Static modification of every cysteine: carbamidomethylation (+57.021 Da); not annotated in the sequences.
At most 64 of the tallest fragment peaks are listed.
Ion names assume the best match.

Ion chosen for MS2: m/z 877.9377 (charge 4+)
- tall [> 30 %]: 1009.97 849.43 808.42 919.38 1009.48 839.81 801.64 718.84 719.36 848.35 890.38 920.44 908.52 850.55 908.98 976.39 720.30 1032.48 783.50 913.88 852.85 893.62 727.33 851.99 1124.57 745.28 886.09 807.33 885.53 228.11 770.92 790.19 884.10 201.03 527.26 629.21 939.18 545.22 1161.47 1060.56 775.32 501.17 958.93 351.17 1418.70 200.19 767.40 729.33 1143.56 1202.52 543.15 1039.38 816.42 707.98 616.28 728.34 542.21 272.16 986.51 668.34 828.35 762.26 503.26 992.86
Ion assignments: 503.26 -> y4; 719.36 -> y6 +SE; 848.35 -> y7 +E; 919.38 -> y8 +A; 1032.48 -> y9 +L; 908.52 -> y16++; 958.93 -> y17++ +T; 1009.97 -> y18++ +T; 1202.52 -> y22++; 201.03 -> b2 +EA; 228.11 -> y2-H2O; 920.44 -> y8 isotope
Candidate: EAFNTTVQTNSANITTLAVDKEQLAESEEQVK - 90%
PTMs: none; Chemical formula: C148H242N40O58; Explained intensity: 21%; Cleavages seen: 10 of 31; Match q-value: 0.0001; Measured neutral mass: 3507.722 Da

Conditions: Organism: Trichodesmium erythraeum IMS101. Trichodesmium erythraeum IMS101 was grown under replete, iron-limited, phosphorus-limited and Fe/P co-limited conditions. Cell lines had been selected under 380 or 750 ppm CO2 for about 7 years. The study compares label-free proteomes across nutrient and CO2 treatments with three biological replicates each. Conditions of this sample: strain: IMS101. The protein sample was treated with trypsin for digestion. Recorded on Orbitrap Fusion. Low-resolution MS/MS; allow 0.5 m/z on fragment masses.